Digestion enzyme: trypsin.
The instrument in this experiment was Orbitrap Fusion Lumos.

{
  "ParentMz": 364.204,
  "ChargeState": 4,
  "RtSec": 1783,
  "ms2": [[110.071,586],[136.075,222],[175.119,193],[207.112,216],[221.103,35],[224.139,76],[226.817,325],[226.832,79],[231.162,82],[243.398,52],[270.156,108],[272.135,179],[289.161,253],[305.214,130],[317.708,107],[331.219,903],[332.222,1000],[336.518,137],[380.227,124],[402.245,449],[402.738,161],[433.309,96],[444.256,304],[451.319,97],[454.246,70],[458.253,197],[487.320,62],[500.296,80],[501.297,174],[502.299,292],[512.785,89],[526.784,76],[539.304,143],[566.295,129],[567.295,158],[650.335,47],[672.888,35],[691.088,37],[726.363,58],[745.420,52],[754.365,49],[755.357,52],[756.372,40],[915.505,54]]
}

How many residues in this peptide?
Number of residues: 8.

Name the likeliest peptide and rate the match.
[TMTpro]-RYYQHLNR - 0.99

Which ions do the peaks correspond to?
175.119 y1+, 289.161 y2+, 402.245 y3+, 539.304 y4+, 270.156 y4++, 231.162 b1++, 915.505 b4+, 458.253 b4++, 526.784 b5++, 272.135 y2-NH3+, 650.335 y5-NH3+, 110.071 imm. H, 136.075 imm. Y, 305.214 tag ion

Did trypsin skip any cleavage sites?
After R1; 1 in total.